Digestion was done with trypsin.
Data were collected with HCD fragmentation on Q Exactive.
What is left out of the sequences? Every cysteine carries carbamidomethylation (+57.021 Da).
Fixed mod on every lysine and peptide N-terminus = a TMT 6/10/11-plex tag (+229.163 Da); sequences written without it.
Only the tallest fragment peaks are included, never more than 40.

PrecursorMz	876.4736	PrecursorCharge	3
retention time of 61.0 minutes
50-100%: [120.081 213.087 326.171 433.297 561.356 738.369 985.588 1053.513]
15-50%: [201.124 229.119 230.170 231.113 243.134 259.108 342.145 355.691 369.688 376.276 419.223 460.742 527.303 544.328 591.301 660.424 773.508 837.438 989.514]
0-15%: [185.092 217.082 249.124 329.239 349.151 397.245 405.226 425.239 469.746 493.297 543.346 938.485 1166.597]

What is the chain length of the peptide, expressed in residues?
The peptide is 19 residues long.

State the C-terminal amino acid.
Lysine [K].

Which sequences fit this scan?
* VM[+15.9949]DFVTDLEFTVPDLVQGK - confident, 99%

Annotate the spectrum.
120.081: imm. F
433.297: y2
561.356: y3
213.087: internal PD
985.588: y7
738.369: b4
326.171: internal PDL
1053.513: b7
837.438: b5
591.301: b3
376.276: y1
660.424: y4
231.113: internal FT-18
230.170: cleaved tag
201.124: internal VT
243.134: internal LE
544.328: y3-17
989.514: b7-64
773.508: y5
229.119: internal DL
527.303: b3-64
217.082: internal TD
185.092: internal PD-28
938.485: b6
425.239: internal VPDL
493.297: y7^2
1166.597: b8
543.346: y3-18
249.124: internal FT
329.239: b1